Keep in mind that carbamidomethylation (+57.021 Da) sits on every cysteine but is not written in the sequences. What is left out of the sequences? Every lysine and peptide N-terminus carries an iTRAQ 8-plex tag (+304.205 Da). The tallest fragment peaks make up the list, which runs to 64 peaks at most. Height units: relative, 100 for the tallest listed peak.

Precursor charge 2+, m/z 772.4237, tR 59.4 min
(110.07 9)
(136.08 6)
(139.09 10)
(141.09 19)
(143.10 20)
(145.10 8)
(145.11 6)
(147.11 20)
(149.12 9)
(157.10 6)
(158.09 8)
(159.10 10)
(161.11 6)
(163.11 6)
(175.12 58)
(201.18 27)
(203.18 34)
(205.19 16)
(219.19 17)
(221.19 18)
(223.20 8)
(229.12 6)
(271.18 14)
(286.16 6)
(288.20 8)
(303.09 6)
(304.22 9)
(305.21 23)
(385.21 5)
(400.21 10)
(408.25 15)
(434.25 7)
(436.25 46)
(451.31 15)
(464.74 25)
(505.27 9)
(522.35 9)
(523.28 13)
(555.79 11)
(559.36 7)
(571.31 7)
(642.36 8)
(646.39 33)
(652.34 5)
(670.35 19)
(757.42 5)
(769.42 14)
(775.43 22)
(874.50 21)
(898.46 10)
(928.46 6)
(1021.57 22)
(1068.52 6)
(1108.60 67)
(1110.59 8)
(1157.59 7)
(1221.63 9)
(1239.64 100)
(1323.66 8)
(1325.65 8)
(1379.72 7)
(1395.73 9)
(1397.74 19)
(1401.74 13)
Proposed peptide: MSFVESTAVLR
Estimated probability: 99%
Mods: only the fixed ones
Molecular formula: C61[13C]7H114N17[15N]O20S
Monoisotopic mass: 1542.8383 Da
Order not shown by the fragments: T7-A8
Peak identities:
158.09 → y1-NH3
175.12 → y1
229.12 → internal-VE
271.18 → y2-NH3
288.20 → y2
408.25 → a1
436.25 → b1
505.27 → b2-H2O
523.28 → b2
559.36 → y5
642.36 → a3
646.39 → y6
652.34 → b3-H2O
670.35 → b3
757.42 → y7-H2O
769.42 → b4
775.43 → y7
874.50 → y8
898.46 → b5
1021.57 → y9
1068.52 → b7-H2O
1108.60 → y10
1157.59 → b8

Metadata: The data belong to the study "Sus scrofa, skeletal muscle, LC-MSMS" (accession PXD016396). The origin of the sample is Sus scrofa domesticus. Experimental condition: run type: fraction series; strain: Duroc x Landrace x Large White crossbred; material: longissimus dorsi skeletal muscle; multiplexed diets: control (1.31% lysine), lysine deficiency (0.83% lysine), lysine rescue, pooled reference; fraction: 8. Proteins were proteolysed with trypsin. Acquisition details: instrument Orbitrap Fusion, fragmentation HCD.